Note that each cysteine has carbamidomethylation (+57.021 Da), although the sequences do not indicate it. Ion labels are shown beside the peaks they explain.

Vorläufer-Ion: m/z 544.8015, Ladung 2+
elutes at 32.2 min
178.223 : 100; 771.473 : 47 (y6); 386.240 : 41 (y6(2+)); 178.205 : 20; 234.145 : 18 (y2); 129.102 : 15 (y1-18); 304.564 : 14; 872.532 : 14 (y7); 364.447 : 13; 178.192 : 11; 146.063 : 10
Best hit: ESTPK(gg)VVSK
Conf.: 0.90
Modifications: a diglycine remnant of ubiquitin on K5
Mass error: +1.0 ppm
Share of listed intensity explained: 44%
Bonds covered: 3 of 8
Protein: Tubulin--tyrosine ligase-like protein 12 (TTLL12, Q14166)
Location: 443-451
Protein's organism: Homo sapiens
Precursor neutral mass: 1087.588 Da

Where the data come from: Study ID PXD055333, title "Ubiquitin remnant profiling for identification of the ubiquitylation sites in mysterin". Source organism: Homo sapiens. Sample conditions: strain: HEK293T; material: cells; genotype: mysterin RING finger and ATPase mutant (H4014N/K2426A/K2775A) overexpression; extract: K-ε-GG ubiquitin remnant peptide enrichment. Digestion was done with trypsin. The instrument in this experiment was Orbitrap Fusion Lumos; ions were fragmented by HCD.